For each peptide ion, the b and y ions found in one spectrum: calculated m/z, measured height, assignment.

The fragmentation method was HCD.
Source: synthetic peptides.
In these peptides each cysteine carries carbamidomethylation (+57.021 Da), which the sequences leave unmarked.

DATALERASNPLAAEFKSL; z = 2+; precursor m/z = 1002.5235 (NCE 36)
1510.750|17[b15] 1403.764|2[y13] 1381.707|13[b14] 1310.670|22[b13] 1247.663|1[y12] 1239.633|20[b12] 1176.626|1[y11] 1126.549|2[b11] 1029.496|100[b10] 975.551|10[y9]
945.010|3[y18++] 936.976|28[b18++] 915.453|15[b9] 829.413|4[b16++] 828.421|9[b8] 823.449|1[y15++] 765.414|9[y7] 757.384|16[b7] 755.878|4[b15++] 702.386|2[y13++]
694.377|13[y6] 691.357|12[b14++] 655.839|34[b13++] 624.335|3[y12++] 623.340|12[y5] 620.320|21[b12++] 601.283|2[b6] 588.817|3[y11++] 563.778|47[b11++] 515.252|26[b10++]
494.297|33[y4] 472.240|9[b5] 458.230|2[b9++] 359.156|15[b4] 347.229|74[y3] 288.119|18[b3] 219.134|8[y2] 187.071|11[b2] 132.102|3[y1]

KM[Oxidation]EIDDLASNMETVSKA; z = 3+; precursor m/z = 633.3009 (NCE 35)
1133.514|5[b10] 1037.493|7[y10] 1019.471|9[b9] 966.456|20[y9] 932.439|16[b8] 879.424|11[y8] 861.402|43[b7] 765.381|19[y7] 748.318|100[b6] 634.341|27[y6]
633.291|40[b5] 518.264|11[b4] 505.298|30[y5] 466.723|5[b8++] 431.205|6[b7++] 405.180|4[b3] 404.250|15[y4] 374.663|6[b6++] 305.182|34[y3] 276.138|8[b2]
218.150|25[y2]

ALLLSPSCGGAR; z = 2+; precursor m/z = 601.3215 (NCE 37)
1017.515|16[y10] 904.431|53[y9] 791.346|100[y8] 704.314|90[y7] 607.262|15[y6] 520.230|8[y5] 396.177|6[y8++] 360.199|6[y4] 352.661|14[y7++] 298.213|39[b3]
185.128|80[b2] 175.119|24[y1]

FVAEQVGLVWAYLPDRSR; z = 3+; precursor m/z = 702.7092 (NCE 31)
1163.596|1[y9] 980.026|4[y17++] 977.516|1[y8] 930.492|100[y16++] 922.988|2[b16++] 906.479|1[y7] 894.973|24[y15++] 830.452|28[y14++] 766.423|27[y13++] 743.416|1[y6]
716.888|46[y12++] 688.378|4[y11++] 674.351|1[b6] 631.836|6[y10++] 630.332|2[y5] 582.301|7[y9++] 575.282|2[b5] 489.262|1[y8++] 453.743|1[y7++] 447.224|3[b4]
418.252|8[y3] 372.212|1[y6++] 318.181|10[b3] 315.670|1[y5++] 262.151|1[y2] 247.144|35[b2] 209.630|1[y3++] 175.119|2[y1]

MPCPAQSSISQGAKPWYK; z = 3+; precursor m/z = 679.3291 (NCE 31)
1647.849|5[y15] 1351.700|14[y12] 1264.668|9[y11] 1177.636|9[y10] 1064.552|54[y9] 977.520|12[y8] 952.970|11[y17++] 904.443|24[y16++] 859.344|19[b8] 849.462|51[y7]
824.428|87[y15++] 792.440|12[y6] 775.902|16[y14++] 772.312|9[b7] 740.383|15[y13++] 721.403|18[y5] 685.280|11[b6] 676.354|7[y12++] 593.308|100[y4] 557.221|12[b5]
532.780|23[y9++] 496.255|10[y3] 489.264|4[y8++] 425.235|8[y7++] 389.131|61[b3] 310.176|31[y2] 297.158|28[y4++] 229.101|11[b2] 147.113|57[y1]

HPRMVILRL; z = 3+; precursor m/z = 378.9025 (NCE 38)
744.480|67[y6] 514.371|51[y4] 499.321|100[y8++] 424.252|34[b7++] 401.287|79[y3] 367.710|58[b6++] 288.203|67[y2] 235.119|21[b2] 196.114|20[b3++] 132.102|74[y1]